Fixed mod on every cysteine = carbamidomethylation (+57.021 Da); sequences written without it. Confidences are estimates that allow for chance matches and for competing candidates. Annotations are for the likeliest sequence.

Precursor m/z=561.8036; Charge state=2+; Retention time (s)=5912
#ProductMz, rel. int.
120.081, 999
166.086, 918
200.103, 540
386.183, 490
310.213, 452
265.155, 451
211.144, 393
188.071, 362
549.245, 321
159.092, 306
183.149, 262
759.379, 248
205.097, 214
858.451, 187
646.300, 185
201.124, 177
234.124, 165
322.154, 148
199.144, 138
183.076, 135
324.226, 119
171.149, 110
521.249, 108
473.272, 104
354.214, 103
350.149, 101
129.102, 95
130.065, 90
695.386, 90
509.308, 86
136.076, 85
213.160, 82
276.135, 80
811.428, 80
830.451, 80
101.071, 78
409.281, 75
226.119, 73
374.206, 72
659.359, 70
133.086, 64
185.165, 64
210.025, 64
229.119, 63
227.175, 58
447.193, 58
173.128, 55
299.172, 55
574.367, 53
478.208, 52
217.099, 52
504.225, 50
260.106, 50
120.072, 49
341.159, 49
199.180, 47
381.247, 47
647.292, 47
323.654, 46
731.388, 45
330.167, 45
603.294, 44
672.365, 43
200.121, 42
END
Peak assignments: 101.07 = imm(Q), 120.08 = imm(F), 136.08 = imm(Y), 159.09 = imm(W), 166.09 = y1, 171.15 = internal VV-CO, 183.08 = b2-NH3, 183.15 = internal PI-CO, 185.17 = internal IV-CO, 199.14 = internal VV, 200.10 = b2, 211.14 = internal PI, 213.16 = internal IV, 265.16 = y2, 310.21 = internal PIV, 322.15 = internal WY-CO, 350.15 = internal WY, 374.21 = internal YPI, 386.18 = b3, 409.28 = internal PIVV, 478.21 = internal QWY, 521.25 = a4, 549.25 = b4, 646.30 = b5, 731.39 = a6, 759.38 = b6, 830.45 = a7, 858.45 = b7
Best candidate: AQWYPIVVF
Confidence: confident, 99%
Modified residues: none
Formula: C58H79N11O12
Theoretical neutral mass: 1121.5910 Da
Cleavages seen: 7 of 8
Source protein: Tight junction protein 1 (TJP1, Q07157)
Residues: 719-727
Species: Homo sapiens
Observed mass: 1121.593 Da
Residues the ladder does not order: A1-Q2

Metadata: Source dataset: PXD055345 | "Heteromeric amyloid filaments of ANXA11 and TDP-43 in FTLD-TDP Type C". Taxon: Homo sapiens. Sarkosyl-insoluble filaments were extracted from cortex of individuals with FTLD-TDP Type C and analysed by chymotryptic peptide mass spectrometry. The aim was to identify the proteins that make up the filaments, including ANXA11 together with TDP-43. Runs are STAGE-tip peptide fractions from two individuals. The sample: material: prefrontal cortex, sarkosyl-insoluble filament extract; clinical group: FTLD-TDP type C; extract: sarkosyl-insoluble, chymotrypsin digest; fraction: 3. Proteolysis was carried out with chymotrypsin. For these measurements the instrument was Q Exactive Plus and fragmentation was done by HCD.